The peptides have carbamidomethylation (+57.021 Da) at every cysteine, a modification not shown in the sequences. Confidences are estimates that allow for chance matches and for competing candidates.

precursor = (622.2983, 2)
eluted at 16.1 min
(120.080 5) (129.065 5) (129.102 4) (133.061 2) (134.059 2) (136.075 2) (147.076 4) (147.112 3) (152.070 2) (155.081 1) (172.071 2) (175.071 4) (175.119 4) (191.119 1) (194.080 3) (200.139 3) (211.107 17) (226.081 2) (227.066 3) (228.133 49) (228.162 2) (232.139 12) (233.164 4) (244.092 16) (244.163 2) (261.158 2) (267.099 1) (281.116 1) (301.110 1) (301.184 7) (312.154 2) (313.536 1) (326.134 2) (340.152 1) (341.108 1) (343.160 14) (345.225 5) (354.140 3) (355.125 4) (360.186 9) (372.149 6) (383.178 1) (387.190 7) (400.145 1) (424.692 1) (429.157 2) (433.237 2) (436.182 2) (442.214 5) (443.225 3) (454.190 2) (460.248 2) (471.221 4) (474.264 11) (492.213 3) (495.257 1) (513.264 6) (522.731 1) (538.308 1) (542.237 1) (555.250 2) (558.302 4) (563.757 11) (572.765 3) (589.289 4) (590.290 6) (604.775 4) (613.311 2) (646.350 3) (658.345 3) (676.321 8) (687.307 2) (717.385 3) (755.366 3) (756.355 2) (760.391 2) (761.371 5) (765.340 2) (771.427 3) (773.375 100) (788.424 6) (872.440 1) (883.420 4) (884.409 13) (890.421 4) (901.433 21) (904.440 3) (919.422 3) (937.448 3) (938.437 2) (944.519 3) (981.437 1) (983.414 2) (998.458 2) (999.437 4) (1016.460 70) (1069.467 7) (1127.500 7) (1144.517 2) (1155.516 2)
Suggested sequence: VQDQPSDEIGR
How sure: secure
Elemental formula: C50H82N16O21 | Mass error: -1.6 ppm | Matched intensity: 70% | Cleavages seen: 10 of 10 | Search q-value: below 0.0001 | From protein: DUF1308 domain-containing protein (CELE_F33G12.3, Q19987) | Position in protein: 326-336 | Observed mass: 1242.582 Da | Order taken from the database: none
Peak identities:
- 773.375: y7
- 1016.460: y9
- 228.133: b2
- 901.433: y8
- 211.107: b2-NH3
- 244.092: int(QD)
- 343.160: b3
- 884.409: y8-NH3
- 232.139: y2
- 563.757: y10-H2O++
- 474.264: y4
- 676.321: y6
- 387.190: y7++
- 1127.500: y10-NH3
- 1069.467: b10
- 372.149: int(QDQ)
- 345.225: y3
- 442.214: y8-H2O++
- 589.289: y5
- 883.420: y8-H2O
- 999.437: y9-NH3
- 471.221: b4
- 175.119: y1
- 200.139: a2
- 755.366: y7-H2O
- 572.765: y10++
- 443.225: a4
- 326.134: b3-NH3
- 756.355: y7-NH3
- 1144.517: y10
- 454.190: b4-NH3
- 429.157: int(PSDE)
- 998.458: y9-H2O

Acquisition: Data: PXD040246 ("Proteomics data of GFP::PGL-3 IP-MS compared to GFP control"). The sample was prepared from Caenorhabditis elegans. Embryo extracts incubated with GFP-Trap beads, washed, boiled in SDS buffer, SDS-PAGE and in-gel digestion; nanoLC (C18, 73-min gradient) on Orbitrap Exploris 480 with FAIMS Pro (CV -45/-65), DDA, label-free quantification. The sample: material: embryos; treatment: heat stress (26 °C); extract: GFP-Trap immunoprecipitation. Enzymatic digestion was performed using trypsin. Spectra were recorded on Orbitrap Exploris 480 using HCD fragmentation.